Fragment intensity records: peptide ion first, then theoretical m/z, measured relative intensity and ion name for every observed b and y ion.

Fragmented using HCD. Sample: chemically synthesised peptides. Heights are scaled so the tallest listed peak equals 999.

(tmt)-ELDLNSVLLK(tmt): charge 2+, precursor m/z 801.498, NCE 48
359.213 789 b1
376.276 440 y1
472.297 200 b2
489.360 210 y2
587.324 999 b3
602.444 140 y3
700.408 160 b4
788.544 20 y5
814.451 210 b5
901.483 120 b6
1000.551 30 b7

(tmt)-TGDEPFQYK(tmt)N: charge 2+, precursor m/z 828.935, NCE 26
331.218 90 b1
490.319 100 y2
503.266 999 b3
632.309 569 b4
653.382 110 y3
762.909 599 b9 2+
876.430 80 b6
1004.489 180 b7
1025.562 619 y6
1154.604 719 y7
1326.653 160 y9

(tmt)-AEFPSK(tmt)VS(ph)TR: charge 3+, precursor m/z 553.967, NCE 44
175.119 839 y1
276.167 210 y2
301.207 350 b1
430.250 999 b2
559.834 260 b6 2+
577.318 529 b3
674.371 40 b4
761.403 60 b5
1230.645 50 y8

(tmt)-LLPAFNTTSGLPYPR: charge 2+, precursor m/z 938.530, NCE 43
175.119 50 y1
272.172 120 y2
343.254 999 b1
435.235 10 y3
456.338 330 b2
532.288 160 y4
553.391 20 b3
624.428 90 b4
645.372 30 y5
702.393 40 y6
771.497 40 b5
789.425 50 y7
885.540 30 b6
890.473 40 y8
991.521 40 y9
1105.564 30 y10
1231.688 20 b10
1252.632 30 y11
1323.669 30 y12
1420.722 170 y13
1533.806 40 y14

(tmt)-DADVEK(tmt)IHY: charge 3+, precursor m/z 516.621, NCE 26
319.140 190 y2
395.245 20 y4 2+
432.224 20 y3
459.766 10 y5 2+
509.300 130 y6 2+
531.261 150 b3
558.819 440 b6 2+
615.361 999 b7 2+
630.330 30 b4
683.890 40 b8 2+
759.372 20 b5

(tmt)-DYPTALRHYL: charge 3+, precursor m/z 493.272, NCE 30
132.102 100 y1
295.165 180 y2
345.197 190 b1
386.727 70 y6 2+
432.224 20 y3
485.777 30 y8 2+
508.260 509 b2
523.795 390 b7 2+
567.309 60 y9 2+
588.325 90 y4
592.325 999 b8 2+
673.856 170 b9 2+
701.409 140 y5
706.361 70 b4
772.446 220 y6
777.398 40 b5
873.494 110 y7
970.547 20 y8

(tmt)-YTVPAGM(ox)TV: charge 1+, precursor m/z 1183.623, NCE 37
219.134 30 y2
366.169 10 y3
393.234 410 b1
494.281 999 b2
591.281 50 y6
593.350 460 b3
690.402 20 b4
761.440 50 b5
818.461 60 b6

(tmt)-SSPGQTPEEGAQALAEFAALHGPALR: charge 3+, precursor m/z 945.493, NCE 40
175.119 140 y1
288.203 20 y2
317.202 110 b1
325.690 60 y6 2+
359.240 10 y3
404.234 380 b2
453.269 20 y9 2+
456.293 110 y4
513.314 360 y5
558.308 190 b4
650.373 280 y6
686.367 699 b5
763.457 130 y7
787.415 999 b6
834.494 180 y8
905.532 200 y9
1013.510 120 b8
1052.600 220 y10
1142.553 100 b9
1181.643 170 y11
1199.574 80 b10
1252.680 290 y12
1270.611 100 b11
1365.764 140 y13
1398.670 30 b12
1436.801 100 y14
1469.707 20 b13
1564.859 30 y15
1692.918 10 y17